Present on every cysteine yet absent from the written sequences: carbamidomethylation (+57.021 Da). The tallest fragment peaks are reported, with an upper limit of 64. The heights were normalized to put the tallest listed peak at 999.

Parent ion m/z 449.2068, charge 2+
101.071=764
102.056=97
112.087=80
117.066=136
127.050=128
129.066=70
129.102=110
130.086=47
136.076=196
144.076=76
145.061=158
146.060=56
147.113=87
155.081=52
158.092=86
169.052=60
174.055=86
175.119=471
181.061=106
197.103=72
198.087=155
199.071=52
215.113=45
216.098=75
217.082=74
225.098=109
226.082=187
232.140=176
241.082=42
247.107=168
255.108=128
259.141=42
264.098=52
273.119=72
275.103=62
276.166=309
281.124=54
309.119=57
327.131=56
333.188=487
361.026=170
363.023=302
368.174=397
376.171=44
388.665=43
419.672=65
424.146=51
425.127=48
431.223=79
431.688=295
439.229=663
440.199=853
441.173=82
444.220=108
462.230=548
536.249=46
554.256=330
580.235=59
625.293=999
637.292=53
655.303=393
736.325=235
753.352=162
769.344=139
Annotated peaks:
625.29	y5
440.20	parent-H2O(2+)
101.07	immonium Q
462.23	y4
333.19	y3
175.12	y1
368.17	y6-H2O(2+)
736.33	y6-NH3
136.08	immonium Y
232.14	y2
753.35	y6
145.06	b2
198.09	int. SQ-H2O
117.07	a2
127.05	b2-H2O
255.11	b3-H2O
444.22	y4-H2O
102.06	immonium E
158.09	y1-NH3
112.09	immonium R-NH3
216.10	int. SQ
273.12	b3
215.11	y2-NH3
Peptide: GSQYETGR, probability 0.99
Chemical formula: C36H56N12O15 | Calculated monoisotopic mass: 896.3988 Da | Backbone bonds with an ion: 6 of 7 | Measured neutral mass: 896.399 Da | Residues whose order the peaks leave open: G1-S2

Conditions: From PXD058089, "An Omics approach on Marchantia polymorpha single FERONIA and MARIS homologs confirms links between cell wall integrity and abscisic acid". This one is from Marchantia polymorpha. Recorded for this sample: run type: fraction series; material: thallus with rhizoids; pooled conditions: Tak-1, Tak-2, Mpfer-1, Mpmri-1; extract: strong cation exchange fractionation; fraction: SCX fraction 5. Proteolysis was carried out with trypsin. These are HCD spectra acquired on Q Exactive Plus.